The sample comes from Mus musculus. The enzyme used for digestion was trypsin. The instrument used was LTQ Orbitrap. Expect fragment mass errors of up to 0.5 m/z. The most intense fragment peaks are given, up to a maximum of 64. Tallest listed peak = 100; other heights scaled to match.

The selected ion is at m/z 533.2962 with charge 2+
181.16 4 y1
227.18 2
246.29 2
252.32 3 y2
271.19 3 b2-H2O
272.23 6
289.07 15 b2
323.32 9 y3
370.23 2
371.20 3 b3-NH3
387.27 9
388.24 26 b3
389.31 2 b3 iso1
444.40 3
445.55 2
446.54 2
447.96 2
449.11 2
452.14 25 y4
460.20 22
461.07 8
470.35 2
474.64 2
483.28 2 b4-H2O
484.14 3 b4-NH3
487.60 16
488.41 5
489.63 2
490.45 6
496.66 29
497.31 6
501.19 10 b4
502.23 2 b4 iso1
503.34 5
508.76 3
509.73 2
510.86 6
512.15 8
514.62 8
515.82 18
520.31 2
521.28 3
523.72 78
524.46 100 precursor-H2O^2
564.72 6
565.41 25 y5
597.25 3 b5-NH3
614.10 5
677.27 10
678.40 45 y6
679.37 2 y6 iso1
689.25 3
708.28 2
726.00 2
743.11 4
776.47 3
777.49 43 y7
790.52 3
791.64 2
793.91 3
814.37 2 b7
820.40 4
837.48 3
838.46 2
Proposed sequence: C[Carbamidomethyl]QVLLEAAR[Label:13C(6)]
Reliability: 0.99
Modifications: carbamidomethylation on C1 and a heavy SILAC label on R9
Molecular formula: C38[13C]6H78N14O14S
Monoisotopic mass: 1064.5744 Da
Precursor error: +3.2 ppm
Intensity explained: 51%
Backbone bonds with an ion: 7 of 8
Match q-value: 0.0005
From protein: 4-trimethylaminobutyraldehyde dehydrogenase (Aldh9a1, Q9JLJ2)
Protein positions: 74-82
Observed mass: 1064.578 Da